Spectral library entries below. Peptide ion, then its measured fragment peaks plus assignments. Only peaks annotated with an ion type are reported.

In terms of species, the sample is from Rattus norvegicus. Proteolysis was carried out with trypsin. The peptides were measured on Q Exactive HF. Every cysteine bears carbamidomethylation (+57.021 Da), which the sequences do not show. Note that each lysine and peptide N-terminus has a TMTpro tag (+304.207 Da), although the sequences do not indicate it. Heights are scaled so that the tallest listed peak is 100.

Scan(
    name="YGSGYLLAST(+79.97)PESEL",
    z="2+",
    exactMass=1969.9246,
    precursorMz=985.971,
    mz_array=np.array([136.075, 189.086, 199.070, 199.106, 217.081, 227.101, 243.132, 296.123, 305.213, 314.133, 330.164, 348.174, 440.280, 443.175, 468.275, 525.296, 556.258, 574.269, 612.328, 657.306, 669.349, 744.337, 804.417, 832.411, 917.500, 945.494, 1030.584, 1058.578, 1101.622, 1129.615, 1198.636, 1216.647, 1299.684]),
    intensity_array=np.array([6, 6, 2, 13, 13, 25, 5, 10, 3, 12, 2, 4, 4, 10, 16, 5, 8, 27, 8, 13, 20, 4, 20, 78, 11, 100, 7, 70, 3, 53, 3, 7, 13]),
    assignment=["imm. Y", "int ES-CO", "int ES-H2O", "int PE-CO", "int ES", "int PE", "y2-H2O", "int PES-H2O", "intact tag", "int PES", "y3-H2O", "y3", "a1", "int PESE", "b1", "b2", "y5-H2O", "y5", "b3", "y6-H3PO4", "b4", "y7-H3PO4", "a5", "b5", "a6", "b6", "a7", "b7", "a8", "b8", "b9-H2O", "b9", "b10-H3PO4"]
)
Confidence: almost certain